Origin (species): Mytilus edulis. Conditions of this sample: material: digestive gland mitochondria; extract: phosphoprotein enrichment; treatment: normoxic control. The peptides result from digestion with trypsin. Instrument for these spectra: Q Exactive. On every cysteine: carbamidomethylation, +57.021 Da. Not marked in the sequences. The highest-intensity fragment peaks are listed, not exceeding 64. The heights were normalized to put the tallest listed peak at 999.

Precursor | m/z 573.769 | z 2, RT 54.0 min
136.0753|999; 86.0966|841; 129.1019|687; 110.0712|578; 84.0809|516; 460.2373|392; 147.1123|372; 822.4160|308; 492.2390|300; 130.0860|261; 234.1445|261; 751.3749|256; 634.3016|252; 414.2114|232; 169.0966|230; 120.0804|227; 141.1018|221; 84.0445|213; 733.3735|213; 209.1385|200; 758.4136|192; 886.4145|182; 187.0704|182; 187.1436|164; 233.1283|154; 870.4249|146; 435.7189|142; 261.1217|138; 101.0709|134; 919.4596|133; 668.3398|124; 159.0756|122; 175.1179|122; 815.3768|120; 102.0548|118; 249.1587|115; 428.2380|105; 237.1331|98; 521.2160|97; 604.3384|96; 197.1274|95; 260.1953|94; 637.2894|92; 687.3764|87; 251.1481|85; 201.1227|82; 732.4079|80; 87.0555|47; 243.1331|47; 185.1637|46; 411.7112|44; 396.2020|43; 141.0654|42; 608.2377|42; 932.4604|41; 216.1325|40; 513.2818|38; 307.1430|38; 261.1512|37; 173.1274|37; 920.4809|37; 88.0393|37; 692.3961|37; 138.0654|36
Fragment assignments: 136.0753 -> imm. Y; 86.0966 -> imm. L/I; 129.1019 -> y1-H2O+; 84.0809 -> imm. K-NH3; 460.2373 -> y8-CH4SO++; 147.1123 -> y1+; 822.4160 -> y7-CH4SO+; 492.2390 -> y8++; 130.0860 -> y1-NH3+; 751.3749 -> y6-CH4SO+; 120.0804 -> imm. F; 886.4145 -> y7+; 233.1283 -> a2+; 261.1217 -> b2+; 668.3398 -> y5+; 815.3768 -> y6+; 260.1953 -> y2+; 87.0555 -> imm. N
Peptide: YPAM(ox)FNM(ox)IK, 99%
Formula: C52H79N11O14S2
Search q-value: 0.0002
Protein match: Adenosylhomocysteinase (MEDL_33591, A0A8S3SIQ8)
Residues: 164-172
Residues the ladder does not order: F5-M7